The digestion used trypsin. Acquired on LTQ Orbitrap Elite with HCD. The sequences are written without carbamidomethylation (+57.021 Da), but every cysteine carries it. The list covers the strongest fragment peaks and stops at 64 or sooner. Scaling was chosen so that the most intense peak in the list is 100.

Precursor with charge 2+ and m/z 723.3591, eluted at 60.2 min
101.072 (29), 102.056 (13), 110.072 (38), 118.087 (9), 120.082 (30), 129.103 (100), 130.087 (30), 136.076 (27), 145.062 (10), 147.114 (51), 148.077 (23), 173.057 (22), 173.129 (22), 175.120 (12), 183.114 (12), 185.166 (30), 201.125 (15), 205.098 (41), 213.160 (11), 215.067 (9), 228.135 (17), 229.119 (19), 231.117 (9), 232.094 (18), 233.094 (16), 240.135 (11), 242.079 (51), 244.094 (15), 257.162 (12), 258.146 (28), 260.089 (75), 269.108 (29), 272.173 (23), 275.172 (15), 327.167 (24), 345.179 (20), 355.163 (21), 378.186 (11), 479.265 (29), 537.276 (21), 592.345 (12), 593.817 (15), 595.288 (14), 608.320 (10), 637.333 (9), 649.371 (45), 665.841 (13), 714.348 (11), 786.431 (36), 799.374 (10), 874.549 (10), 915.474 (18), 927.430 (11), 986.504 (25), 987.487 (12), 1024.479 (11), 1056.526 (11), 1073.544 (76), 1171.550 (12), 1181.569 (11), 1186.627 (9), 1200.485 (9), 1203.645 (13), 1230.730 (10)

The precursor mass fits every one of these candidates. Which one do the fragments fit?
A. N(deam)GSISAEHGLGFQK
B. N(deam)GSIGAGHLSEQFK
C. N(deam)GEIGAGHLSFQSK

It's A: N(deam)GSISAEHGLGFQK.

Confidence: firm, 99%
Explained peaks:
- y1, 147.114
- y2, 275.172
- y4, 479.265
- y5, 592.345
- y6, 649.371
- y7, 786.431
- y8, 915.474
- y9, 986.504
- y10, 1073.544
- y10^2, 537.276
- y11, 1186.627
- y11^2, 593.817
- y12^2, 637.333
- y13^2, 665.841
- b2, 173.057
- b3, 260.089
- b11, 1024.479
- b12, 1171.550
- y1-H2O, 129.103
- y1-NH3, 130.087
- y2-H2O, 257.162
- y2-NH3, 258.146
- y10-NH3, 1056.526
- b3-H2O, 242.079
- b4-H2O, 355.163
- a2, 145.062
- a3, 232.094
- prec-H2O^2, 714.348
- internal-SI-CO, 173.129
- internal-SI-H2O, 183.114
- internal-SI, 201.125
- internal-GF, 205.098
- internal-GLG, 228.135
- internal-GSIS, 345.179
- immonium Q, 101.072
- immonium E, 102.056
- immonium H, 110.072
- immonium F, 120.082